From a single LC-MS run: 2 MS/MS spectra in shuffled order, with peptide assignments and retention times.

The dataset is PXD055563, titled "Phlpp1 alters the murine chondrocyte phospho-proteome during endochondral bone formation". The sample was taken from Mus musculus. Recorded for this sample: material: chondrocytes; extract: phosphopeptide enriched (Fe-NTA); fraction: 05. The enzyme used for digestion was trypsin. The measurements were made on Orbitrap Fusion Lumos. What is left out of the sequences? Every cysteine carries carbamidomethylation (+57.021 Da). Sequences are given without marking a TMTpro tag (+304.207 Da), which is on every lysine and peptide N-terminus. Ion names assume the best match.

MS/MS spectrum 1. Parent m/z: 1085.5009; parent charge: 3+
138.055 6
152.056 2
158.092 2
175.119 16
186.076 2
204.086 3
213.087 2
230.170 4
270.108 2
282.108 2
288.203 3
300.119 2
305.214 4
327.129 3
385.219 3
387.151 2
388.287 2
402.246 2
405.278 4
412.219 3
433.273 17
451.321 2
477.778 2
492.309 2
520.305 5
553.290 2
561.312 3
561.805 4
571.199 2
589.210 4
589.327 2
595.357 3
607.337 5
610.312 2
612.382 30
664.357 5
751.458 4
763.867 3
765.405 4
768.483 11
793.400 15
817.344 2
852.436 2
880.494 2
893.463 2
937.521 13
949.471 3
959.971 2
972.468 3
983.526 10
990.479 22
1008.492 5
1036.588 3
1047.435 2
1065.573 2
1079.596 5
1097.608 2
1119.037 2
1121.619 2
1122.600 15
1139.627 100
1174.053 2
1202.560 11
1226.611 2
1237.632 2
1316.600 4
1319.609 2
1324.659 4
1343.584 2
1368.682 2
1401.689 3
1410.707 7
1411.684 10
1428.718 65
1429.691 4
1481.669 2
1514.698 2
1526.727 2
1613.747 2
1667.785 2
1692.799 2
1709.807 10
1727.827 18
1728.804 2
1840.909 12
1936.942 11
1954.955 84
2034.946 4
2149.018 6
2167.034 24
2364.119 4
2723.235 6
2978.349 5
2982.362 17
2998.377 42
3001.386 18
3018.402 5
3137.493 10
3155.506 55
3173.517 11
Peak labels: 175.119 (y1) | 288.203 (y2) | 402.246 (y3) | 612.382 (y5) | 768.483 (y6) | 477.778 (y8^2) | 1139.627 (y10) | 1428.718 (y13) | 1727.827 (y16) | 1840.909 (y17) | 949.471 (y18^2) | 1954.955 (y19) | 2167.034 (y21) | 433.273 (b1) | 520.305 (b2) | 607.337 (b3) | 664.357 (b4) | 793.400 (b5) | 158.092 (y1-NH3) | 385.219 (y3-NH3) | 595.357 (y5-NH3) | 751.458 (y6-NH3) | 880.494 (y7-NH3) | 937.521 (y8-NH3) | 1065.573 (y9-NH3) | 1121.619 (y10-H2O) | 1122.600 (y10-NH3) | 561.312 (y10-H2O^2) | 561.805 (y10-NH3^2) | 1237.632 (y11-NH3) | 1324.659 (y12-NH3) | 1410.707 (y13-H2O) | 1411.684 (y13-NH3) | 763.867 (y14-NH3^2) | 1709.807 (y16-H2O) | 1936.942 (y19-H2O) | 2149.018 (y21-H2O) | 2364.119 (y23-H3PO4) | 589.327 (b3-H2O) | 990.479 (b7-H3PO4) | 1202.560 (b9-H3PO4) | 1316.600 (b11-H3PO4) | 1429.691 (b12-H3PO4) | 1526.727 (b13-H3PO4) | 1728.804 (b15-H3PO4) | 405.278 (a1) | 492.309 (a2) | 765.405 (a5) | 213.087 (int. PD) | 270.108 (int. PDG) | 282.108 (int. PSD-H2O) | 300.119 (int. PSD) | 327.129 (int. PDGG) | 387.151 (int. PSDS) | 589.210 (int. PSDSSD) | 305.214 (tag ion)
Peptide matches:
* QSSGEQS[Phospho]PDGGLPSDSSDGQGERPLNLR 0.99
Retention time: 63.9 min

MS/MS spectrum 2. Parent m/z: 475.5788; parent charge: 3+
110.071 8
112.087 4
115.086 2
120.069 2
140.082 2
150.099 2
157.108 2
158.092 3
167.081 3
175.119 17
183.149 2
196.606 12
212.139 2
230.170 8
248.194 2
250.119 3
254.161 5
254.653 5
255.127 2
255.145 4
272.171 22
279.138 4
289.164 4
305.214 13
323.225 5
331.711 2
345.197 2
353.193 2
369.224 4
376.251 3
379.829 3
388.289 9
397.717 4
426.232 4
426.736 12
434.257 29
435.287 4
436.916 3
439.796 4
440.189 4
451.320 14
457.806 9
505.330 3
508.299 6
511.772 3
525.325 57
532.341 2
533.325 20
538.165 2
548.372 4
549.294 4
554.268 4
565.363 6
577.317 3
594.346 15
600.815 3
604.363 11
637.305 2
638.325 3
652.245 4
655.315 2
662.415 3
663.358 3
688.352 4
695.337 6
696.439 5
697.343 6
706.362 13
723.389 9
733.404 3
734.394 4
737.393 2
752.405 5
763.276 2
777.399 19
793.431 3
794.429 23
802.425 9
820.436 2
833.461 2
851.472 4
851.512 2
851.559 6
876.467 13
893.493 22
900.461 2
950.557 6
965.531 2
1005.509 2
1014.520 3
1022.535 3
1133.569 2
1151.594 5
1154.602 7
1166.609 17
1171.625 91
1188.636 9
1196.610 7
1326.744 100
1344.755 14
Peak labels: 175.119 (y1) | 272.171 (y2) | 525.325 (y4) | 434.257 (b1) | 533.325 (b2) | 604.363 (b3) | 733.404 (b4) | 157.108 (y1-H2O) | 158.092 (y1-NH3) | 254.161 (y2-H2O) | 255.145 (y2-NH3) | 508.299 (y4-NH3) | 254.653 (y4-NH3^2) | 594.346 (y5-H3PO4) | 723.389 (y6-H3PO4) | 794.429 (y7-H3PO4) | 397.717 (y7-H3PO4^2) | 893.493 (y8-H3PO4) | 802.425 (b5-H3PO4) | 505.330 (a2) | 112.087 (imm R-NH3) | 305.214 (tag ion)
Peptide matches:
* EVAES[Phospho]PRPR 0.99
Retention time: 37.0 min